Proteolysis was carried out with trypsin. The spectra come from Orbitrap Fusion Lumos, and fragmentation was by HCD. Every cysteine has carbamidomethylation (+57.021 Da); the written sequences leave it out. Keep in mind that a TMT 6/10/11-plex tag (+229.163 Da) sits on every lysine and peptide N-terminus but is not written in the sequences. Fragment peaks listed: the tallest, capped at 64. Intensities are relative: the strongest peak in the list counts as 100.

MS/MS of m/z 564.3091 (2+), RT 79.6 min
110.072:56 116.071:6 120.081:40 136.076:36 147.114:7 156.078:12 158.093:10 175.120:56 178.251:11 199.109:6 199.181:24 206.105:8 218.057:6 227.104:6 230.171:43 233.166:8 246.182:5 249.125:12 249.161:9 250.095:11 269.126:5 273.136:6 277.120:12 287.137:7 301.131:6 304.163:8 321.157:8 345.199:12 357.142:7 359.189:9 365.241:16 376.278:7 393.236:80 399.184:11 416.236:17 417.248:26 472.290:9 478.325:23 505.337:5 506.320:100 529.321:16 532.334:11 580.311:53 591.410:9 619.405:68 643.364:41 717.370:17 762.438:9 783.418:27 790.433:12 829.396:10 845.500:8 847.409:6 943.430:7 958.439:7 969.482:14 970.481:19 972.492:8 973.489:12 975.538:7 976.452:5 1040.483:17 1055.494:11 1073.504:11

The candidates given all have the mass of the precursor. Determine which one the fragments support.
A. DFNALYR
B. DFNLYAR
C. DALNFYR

Candidate C. Number of matched b and y ions: 4 for A, 3 for B and 7 for C.

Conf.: 0.98
Peak annotations:
  120.081 imm. F
  136.076 imm. Y
  158.093 y1-17
  175.120 y1
  230.171 whole tag
  321.157 y2-17
  345.199 b1
  416.236 b2
  529.321 b3
  643.364 b4
  762.438 a5
  783.418 y6
  790.433 b5